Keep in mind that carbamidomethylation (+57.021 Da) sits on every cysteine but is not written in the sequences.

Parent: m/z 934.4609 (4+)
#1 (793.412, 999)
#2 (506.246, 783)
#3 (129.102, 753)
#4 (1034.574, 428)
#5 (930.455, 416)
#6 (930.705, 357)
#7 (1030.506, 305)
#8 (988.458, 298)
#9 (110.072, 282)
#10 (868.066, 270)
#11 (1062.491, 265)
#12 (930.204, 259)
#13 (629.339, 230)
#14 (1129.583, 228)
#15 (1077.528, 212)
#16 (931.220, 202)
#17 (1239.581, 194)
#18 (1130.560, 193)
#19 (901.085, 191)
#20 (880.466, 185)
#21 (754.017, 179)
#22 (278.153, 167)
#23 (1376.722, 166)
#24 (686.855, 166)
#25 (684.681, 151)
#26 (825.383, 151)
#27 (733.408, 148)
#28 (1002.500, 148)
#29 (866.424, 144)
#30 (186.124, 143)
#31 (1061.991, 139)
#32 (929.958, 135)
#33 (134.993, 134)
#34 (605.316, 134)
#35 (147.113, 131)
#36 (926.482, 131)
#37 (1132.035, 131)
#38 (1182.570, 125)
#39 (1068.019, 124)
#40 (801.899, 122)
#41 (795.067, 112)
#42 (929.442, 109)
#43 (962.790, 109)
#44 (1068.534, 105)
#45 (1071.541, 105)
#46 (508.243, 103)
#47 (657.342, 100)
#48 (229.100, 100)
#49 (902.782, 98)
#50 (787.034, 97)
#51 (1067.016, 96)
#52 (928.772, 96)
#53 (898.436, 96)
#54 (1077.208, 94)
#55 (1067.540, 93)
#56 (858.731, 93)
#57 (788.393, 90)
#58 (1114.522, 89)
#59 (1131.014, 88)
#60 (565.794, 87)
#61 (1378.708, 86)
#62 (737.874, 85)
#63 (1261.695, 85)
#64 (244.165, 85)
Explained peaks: y_1 +K at 147.113 | y_2 +M at 278.153 | y_4 +PM at 506.246 | y_5 +V at 605.316 | y_6 +K at 733.408 | y_9 +TTV at 1034.574 | y_11 +QV at 1261.695 | y_12 +D at 1376.722 | y_15++ +FHV at 880.466 | y_17++ +ED at 1002.500 | y_18++ +E at 1067.016 | y_21++ +DTE at 1239.581 | b_2 +GK at 186.124 | b_5 +WER at 657.342 | b_8 +PFE at 1030.506 | b_9 +V at 1129.583 | b_10++ +K at 629.339 | b_11++ +D at 686.855 | b_13++ +TE at 801.899 | b_14++ +E at 866.424 | b_16++ +ED at 988.458 | b_17++ +F at 1061.991 | b_18+++ +H at 754.017 | b_19+++ +V at 787.034 | b_20+++ +D at 825.383 | b_21+++ +Q at 868.066 | b_22+++ +V at 901.085 | b_27+++ at 1077.208 | y_1-H2O at 129.102 | p-H2O++++ at 929.958 | p-NH3++++ at 930.204 | int. PM at 229.100 | immonium H at 110.072 | p-NH3++++ 13C at 930.455 | p-NH3++++ 13C2 at 930.705 | b_17++ 13C at 1062.491
Proposed sequence: GKWERPFEVKDTEEEDFHVDQVTTVKVPMMK
Est. probability: 99%
Modified residues: none | Chemical formula: C166H256N42O52S2 | Theoretical neutral mass: 3733.8120 Da | Bonds covered: 20 of 30 | Protein's organism: Homo sapiens | Observed mass: 3733.814 Da | Stretches of unproven order: G1-K2, W3-R5, P6-E8, T12-E13, E15-D16, T23-V25, P28-M29

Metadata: The sample under study is from Homo sapiens. Digestion enzyme: trypsin. Fragmentation: HCD.